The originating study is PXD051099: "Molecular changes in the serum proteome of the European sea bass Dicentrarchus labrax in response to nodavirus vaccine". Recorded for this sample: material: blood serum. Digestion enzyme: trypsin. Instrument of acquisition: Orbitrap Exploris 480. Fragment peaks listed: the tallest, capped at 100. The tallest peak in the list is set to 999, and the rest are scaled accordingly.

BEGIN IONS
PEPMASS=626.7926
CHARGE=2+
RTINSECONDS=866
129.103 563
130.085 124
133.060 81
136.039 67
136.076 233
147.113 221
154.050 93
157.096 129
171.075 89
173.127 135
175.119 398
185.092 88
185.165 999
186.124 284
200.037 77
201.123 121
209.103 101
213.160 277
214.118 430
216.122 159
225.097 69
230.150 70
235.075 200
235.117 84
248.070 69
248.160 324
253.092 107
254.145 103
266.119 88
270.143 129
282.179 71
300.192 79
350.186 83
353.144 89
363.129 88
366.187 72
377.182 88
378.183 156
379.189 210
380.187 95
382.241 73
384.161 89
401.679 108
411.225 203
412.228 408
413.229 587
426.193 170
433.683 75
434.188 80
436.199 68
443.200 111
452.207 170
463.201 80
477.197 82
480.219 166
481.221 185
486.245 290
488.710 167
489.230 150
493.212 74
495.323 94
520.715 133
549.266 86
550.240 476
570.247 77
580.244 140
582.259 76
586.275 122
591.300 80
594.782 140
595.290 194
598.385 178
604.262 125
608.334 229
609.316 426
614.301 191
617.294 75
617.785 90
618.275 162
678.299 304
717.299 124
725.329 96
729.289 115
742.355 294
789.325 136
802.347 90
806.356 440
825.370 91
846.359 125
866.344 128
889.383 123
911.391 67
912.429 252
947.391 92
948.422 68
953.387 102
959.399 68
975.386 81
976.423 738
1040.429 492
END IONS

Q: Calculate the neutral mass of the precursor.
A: With 1.00728 as the proton mass, (m/z − 1.00728) × 2 = 1251.571 Da.

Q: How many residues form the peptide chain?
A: It contains 11 residues.

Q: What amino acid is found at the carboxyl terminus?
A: Residue: arginine (R).

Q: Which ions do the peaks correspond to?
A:
mz,ion
175.119,y(1)
436.199,y(3)
550.240,y(5)
678.299,y(6)
806.356,y(7)
953.387,y(8)
477.197,y(8)++
1040.429,y(9)
520.715,y(9)++
213.160,b(2)
300.192,b(3)
486.245,y(5)-CH4SO
614.301,y(6)-CH4SO
789.325,y(7)-NH3
976.423,y(9)-CH4SO
282.179,b(3)-H2O
742.355,b(7)-H2O
185.165,a(2)
617.785,precursor-H2O++
618.275,precursor-NH3++

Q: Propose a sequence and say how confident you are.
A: VISM[Oxidation]QQGGNM[Oxidation]R - 99%